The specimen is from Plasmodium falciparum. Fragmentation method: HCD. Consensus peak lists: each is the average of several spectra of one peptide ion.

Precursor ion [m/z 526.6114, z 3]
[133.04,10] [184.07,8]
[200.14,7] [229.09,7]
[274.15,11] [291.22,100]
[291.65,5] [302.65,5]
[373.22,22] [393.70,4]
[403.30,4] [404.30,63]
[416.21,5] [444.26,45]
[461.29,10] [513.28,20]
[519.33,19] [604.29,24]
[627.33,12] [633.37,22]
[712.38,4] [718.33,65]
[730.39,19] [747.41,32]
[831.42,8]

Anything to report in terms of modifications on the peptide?
Yes. To be listed: an iTRAQ 4-plex tag on the N-terminus, carbamidomethylation on C4 and an iTRAQ 4-plex tag on K11.

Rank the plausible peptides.
#1 [+144.1021]-EVAC[+57.0215]NINNDIK[+144.1021] (99%)

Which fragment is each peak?
ion	m/z
y1	291.22
b5	718.33
y2	404.30
b3	444.26
y5	747.41
b4	604.29
y4	633.37
b2	373.22
y5-NH3	730.39
y3	519.33
b1	274.15
imm(C(cam))	133.04
b6	831.42
int(NN)	229.09

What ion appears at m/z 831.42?
The peak at m/z 831.42 is b6: the first 6 residues (EVACNI), charge 1+.

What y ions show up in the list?
y1, y2, y3, y4 and y5.

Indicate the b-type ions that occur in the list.
b1, b2, b3, b4, b5 and b6.